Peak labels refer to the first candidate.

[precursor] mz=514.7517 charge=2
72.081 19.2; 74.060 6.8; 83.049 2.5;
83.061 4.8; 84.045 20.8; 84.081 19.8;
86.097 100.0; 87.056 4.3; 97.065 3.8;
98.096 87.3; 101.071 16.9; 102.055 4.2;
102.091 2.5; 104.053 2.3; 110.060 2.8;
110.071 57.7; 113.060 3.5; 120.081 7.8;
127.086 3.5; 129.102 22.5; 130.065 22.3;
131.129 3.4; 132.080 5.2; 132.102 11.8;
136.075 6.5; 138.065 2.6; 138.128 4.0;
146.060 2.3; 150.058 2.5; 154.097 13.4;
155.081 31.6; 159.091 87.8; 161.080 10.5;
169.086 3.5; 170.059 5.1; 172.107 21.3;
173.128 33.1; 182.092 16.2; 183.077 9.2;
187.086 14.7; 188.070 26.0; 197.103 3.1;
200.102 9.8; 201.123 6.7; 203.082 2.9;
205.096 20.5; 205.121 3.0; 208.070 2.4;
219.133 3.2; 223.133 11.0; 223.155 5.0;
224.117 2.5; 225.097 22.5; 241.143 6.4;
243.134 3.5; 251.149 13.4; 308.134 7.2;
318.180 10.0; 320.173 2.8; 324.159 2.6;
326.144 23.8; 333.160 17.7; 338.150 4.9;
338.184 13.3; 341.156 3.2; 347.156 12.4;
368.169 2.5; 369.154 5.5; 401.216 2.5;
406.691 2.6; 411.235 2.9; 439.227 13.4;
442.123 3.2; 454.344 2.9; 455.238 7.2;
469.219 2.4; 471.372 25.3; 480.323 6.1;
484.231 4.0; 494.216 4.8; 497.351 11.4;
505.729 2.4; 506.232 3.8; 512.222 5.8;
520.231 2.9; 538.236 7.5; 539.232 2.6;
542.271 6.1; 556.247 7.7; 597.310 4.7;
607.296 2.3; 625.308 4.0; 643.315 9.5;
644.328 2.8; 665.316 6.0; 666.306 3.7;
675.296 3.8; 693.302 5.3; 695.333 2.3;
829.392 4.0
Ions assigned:
* 205.096 = y1
* 318.180 = y2
* 455.238 = y3
* 542.271 = y4
* 643.315 = y5
* 829.392 = y6
* 200.102 = b2
* 187.086 = y1-18
* 625.308 = y5-18
* 182.092 = b2-18
* 183.077 = b2-17
* 368.169 = b3-18
* 369.154 = b3-17
* 469.219 = b4-18
* 556.247 = b5-18
* 693.302 = b6-18
* 347.156 = b6-18^2
* 101.071 = a1
* 172.107 = a2
* 506.232 = precursor-17^2
* 308.134 = internal TSH-18
* 326.144 = internal TSH
* 439.227 = internal TSHL
* 512.222 = internal WTSH
* 74.060 = immonium T
* 84.045 = immonium Q-17
* 86.097 = immonium L/I
* 110.071 = immonium H
* 159.091 = immonium W
Top candidate: QAWTSHLW
Match probability: 99%
Precursor mass error: +1.2 ppm | Share of listed intensity explained: 46% | Bonds covered: 6 of 7 | From protein: ER membrane protein complex subunit 1 (EMC1, Q8N766) | Position in protein: 496-503 | Organism: Homo sapiens | Observed mass: 1027.489 Da | Order taken from the database: Q1-A2

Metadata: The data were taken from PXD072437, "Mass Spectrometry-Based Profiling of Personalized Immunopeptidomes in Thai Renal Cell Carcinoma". Sampled organism(s): Homo sapiens. Sample details: material: kidney tumour tissue; clinical group: renal cell carcinoma; extract: HLA class I immunopeptides (W6/32 immunoprecipitation); fraction: 6. No protease digestion was performed before the peptides were measured. Instrument of acquisition: Q Exactive HF.